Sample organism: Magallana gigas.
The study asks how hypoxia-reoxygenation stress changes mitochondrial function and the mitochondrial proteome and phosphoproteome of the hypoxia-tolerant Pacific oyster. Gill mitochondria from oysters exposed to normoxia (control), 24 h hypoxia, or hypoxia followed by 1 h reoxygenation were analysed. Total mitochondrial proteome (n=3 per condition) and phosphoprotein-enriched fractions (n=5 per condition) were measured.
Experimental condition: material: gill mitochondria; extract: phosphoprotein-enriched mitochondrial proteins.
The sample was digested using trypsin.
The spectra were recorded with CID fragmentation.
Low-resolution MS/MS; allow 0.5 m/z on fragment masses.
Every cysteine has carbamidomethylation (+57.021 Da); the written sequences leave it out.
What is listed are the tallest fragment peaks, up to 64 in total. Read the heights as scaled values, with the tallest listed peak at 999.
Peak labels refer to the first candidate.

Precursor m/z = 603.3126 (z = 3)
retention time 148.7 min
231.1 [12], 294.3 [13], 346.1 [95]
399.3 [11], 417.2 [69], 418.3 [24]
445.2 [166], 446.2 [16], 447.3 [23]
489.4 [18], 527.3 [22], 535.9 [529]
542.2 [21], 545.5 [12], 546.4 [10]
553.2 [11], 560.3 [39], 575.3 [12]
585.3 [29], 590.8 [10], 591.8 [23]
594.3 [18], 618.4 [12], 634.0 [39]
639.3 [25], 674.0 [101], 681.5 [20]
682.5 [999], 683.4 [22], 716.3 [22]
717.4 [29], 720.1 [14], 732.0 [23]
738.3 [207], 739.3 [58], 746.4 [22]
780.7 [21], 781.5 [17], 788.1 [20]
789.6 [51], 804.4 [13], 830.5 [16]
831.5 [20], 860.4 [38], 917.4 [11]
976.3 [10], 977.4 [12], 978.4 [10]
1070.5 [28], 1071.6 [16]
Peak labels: 346.1: b3, 417.2: a4, 445.2: b4, 446.2: b4 M+1, 447.3: y4, 535.9: y9(2+), 542.2: b5, 560.3: y5, 585.3: y10(2+), 634.0: y11(2+), 639.3: b6, 682.5: y12(2+), 732.0: y13(2+), 738.3: b7, 739.3: b7 M+1, 746.4: y6, 788.1: b14(2+), 789.6: y14(2+), 860.4: y7, 1070.5: y9, 1071.6: y9 M+1
Match: DDDVPPVPLNWLNVSK, probability 99%
Calculated mass: 1806.9152 Da | Precursor mass error: +0.4 ppm | Cleavages seen: 11 of 15 | Measured neutral mass: 1806.916 Da | Residues the ladder does not order: P8-L9, N13-V14, S15-K16